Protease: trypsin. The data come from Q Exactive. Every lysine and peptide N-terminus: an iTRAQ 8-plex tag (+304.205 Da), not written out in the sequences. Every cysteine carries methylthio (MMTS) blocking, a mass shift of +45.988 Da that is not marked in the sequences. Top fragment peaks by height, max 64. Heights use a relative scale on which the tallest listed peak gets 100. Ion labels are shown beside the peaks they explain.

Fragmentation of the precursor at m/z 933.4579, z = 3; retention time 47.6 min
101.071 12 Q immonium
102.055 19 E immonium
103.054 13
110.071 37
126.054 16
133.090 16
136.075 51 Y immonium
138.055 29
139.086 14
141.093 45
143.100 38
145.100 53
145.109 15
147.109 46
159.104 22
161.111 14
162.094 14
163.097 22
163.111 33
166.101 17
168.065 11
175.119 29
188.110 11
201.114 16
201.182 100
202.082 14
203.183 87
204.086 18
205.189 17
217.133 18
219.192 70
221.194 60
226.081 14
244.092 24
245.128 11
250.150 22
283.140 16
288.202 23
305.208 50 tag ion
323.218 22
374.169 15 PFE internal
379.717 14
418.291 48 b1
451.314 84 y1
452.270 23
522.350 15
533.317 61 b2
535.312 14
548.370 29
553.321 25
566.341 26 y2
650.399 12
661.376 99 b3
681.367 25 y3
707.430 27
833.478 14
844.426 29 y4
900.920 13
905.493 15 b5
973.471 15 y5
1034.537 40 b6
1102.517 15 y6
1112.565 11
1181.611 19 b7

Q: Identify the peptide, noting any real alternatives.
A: IDQPFEFSNSLNEEYDDK (0.99)

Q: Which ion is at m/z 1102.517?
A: The identity of the m/z 1102.517 peak is y6: the last 6 residues (EEYDDK), charge 1+.

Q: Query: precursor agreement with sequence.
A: The calculated value is m/z 933.4587, and the resulting error is -0.9 ppm.